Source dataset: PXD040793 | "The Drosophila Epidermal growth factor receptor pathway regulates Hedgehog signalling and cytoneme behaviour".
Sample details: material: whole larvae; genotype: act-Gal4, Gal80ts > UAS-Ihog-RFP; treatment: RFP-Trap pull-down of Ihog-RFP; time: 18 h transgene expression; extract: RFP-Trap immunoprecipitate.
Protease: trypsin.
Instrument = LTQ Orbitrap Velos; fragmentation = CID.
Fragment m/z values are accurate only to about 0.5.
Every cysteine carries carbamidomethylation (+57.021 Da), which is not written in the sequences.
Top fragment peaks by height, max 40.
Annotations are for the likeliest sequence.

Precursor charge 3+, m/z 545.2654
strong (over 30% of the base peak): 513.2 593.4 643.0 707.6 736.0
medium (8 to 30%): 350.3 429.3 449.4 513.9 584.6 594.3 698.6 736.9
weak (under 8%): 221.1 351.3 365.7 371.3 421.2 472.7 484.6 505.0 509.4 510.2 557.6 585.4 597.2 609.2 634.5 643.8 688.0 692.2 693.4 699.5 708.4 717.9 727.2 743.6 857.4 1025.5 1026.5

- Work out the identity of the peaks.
  y5 (557.6) | y6 (743.6) | y7 (857.4) | y9 (1025.5) | y9^2 (513.2) | y10^2 (593.4) | y11^2 (643.0) | y12^2 (707.6) | y13^2 (736.0) | b2 (221.1) | b3 (350.3) | b4 (449.4) | b5 (609.2) | y12-18^2 (698.6) | y4 or y7^2 (429.3) | y10-18^2 or y10-17^2 (584.6) | b3 iso1 (351.3) | y9 iso1 (1026.5)

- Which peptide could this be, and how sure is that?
    YGEVCPANWKPGQK 99%

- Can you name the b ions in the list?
  b2, b3, b4 and b5.

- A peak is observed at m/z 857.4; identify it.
  m/z 857.4 = y7; the last 7 residues (NWKPGQK), charge 1+.

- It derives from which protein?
  Peroxiredoxin 2 (Prx2, Q9V3P0), residues 164 to 177; the same sequence is also encoded elsewhere (other genes: 1).

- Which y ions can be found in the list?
  y5, y6, y7, y9, y10, y11, y12 and y13.